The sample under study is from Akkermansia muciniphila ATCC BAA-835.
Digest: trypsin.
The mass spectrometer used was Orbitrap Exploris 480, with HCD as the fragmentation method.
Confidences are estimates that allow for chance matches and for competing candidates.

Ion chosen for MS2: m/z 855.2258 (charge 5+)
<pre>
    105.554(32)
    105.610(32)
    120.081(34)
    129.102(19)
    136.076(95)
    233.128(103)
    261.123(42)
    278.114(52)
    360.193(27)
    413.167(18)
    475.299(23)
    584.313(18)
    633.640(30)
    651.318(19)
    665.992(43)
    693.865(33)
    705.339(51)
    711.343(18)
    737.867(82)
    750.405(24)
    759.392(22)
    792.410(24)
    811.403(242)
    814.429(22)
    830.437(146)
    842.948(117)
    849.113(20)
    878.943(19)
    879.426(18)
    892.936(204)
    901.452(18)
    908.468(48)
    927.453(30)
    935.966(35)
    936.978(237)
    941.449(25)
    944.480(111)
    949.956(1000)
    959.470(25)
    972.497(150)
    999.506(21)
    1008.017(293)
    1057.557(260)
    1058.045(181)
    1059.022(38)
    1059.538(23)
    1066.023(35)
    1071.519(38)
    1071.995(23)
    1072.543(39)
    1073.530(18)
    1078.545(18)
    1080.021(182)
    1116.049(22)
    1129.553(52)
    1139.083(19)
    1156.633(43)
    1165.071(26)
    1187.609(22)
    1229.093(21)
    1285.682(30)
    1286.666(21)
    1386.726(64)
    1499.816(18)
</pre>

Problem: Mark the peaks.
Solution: b15^2+ 949.96; y19^2+ 1008.02; y9 1057.56; b13^2+ 811.40; y17^2+ 936.98; b14^2+ 892.94; b17^2+ 1080.02; y18^2+ 972.50; y7 830.44; y15^2+ 842.95; y8 944.48; int(PY-28) 233.13; imm. Y 136.08; b12^2+ 737.87; y12 1386.73; int(YN) 278.11; b18^2+ 1129.55; y16^2+ 908.47; y10 1156.63; b16^3+ 665.99; int(PY) 261.12; imm. F 120.08; y12^2+ 693.87; y8-17 927.45; b15^3+ 633.64; y11 1285.68; int(PYV) 360.19; b19^2+ 1165.07; b15-17^2+ 941.45; y13^2+ 750.41; y4 475.30; y14^2+ 814.43; y22^2+ 1187.61; y19-17^2+ 999.51; b21^2+ 1229.09; y1-18 129.10; y21^2+ 1139.08; y13 1499.82; b5 584.31

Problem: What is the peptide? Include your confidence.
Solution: RQGELLEEYREAFYNPYVAAGMGQITEVINPEETRAK - very strong, 99%

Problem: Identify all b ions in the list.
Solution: b5, b12, b13, b14, b15, b16, b17, b18, b19 and b21.

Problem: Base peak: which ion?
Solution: You are looking at b15^2+ at m/z 949.956, which corresponds to the first 15 residues (RQGELLEEYREAFYN), charge 2+.